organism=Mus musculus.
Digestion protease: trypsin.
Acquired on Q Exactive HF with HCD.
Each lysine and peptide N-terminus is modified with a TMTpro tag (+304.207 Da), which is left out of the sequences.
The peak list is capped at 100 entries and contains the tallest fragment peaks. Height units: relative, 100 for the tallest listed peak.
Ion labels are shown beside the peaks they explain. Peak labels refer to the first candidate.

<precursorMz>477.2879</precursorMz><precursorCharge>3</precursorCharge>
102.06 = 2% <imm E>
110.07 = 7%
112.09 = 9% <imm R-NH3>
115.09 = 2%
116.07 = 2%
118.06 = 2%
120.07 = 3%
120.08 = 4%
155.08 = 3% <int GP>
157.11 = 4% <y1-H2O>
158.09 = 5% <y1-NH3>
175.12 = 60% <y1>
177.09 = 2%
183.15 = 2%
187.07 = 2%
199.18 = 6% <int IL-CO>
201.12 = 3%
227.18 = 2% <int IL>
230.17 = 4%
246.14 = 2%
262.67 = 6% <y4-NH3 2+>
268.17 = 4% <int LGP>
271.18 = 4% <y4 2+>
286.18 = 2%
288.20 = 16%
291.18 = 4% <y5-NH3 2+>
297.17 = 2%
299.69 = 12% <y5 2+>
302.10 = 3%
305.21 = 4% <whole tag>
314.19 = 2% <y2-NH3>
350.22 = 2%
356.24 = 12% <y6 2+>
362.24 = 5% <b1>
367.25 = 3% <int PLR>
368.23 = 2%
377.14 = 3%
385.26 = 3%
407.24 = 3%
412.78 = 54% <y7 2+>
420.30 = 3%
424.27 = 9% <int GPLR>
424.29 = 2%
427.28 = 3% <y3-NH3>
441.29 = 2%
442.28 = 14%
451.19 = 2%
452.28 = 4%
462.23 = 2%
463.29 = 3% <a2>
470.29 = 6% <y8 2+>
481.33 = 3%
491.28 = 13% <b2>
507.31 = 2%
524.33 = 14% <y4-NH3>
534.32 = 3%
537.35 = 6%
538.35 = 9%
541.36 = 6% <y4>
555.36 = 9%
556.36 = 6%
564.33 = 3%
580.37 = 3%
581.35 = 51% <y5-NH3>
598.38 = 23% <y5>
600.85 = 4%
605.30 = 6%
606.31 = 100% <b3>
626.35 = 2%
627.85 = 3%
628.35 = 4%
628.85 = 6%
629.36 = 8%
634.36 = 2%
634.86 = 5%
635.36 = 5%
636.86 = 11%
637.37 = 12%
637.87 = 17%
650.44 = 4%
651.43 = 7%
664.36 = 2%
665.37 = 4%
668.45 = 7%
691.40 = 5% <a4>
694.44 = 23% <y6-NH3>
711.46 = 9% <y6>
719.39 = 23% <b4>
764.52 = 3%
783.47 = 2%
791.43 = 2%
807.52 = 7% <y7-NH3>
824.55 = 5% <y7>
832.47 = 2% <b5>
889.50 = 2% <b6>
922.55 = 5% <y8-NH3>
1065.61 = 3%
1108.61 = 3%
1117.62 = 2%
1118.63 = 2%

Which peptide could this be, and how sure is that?
GEDILGPLRR
Assignment confidence: 0.99
Could also be: none

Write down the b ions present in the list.
b1, b2, b3, b4, b5 and b6.

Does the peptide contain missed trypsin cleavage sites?
1 altogether: after R9.

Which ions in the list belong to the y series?
y1, y4, y5, y6, y7 and y8.

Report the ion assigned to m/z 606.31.
m/z 606.31 is assigned as b3, that is, the first 3 residues (GED), charge 1+.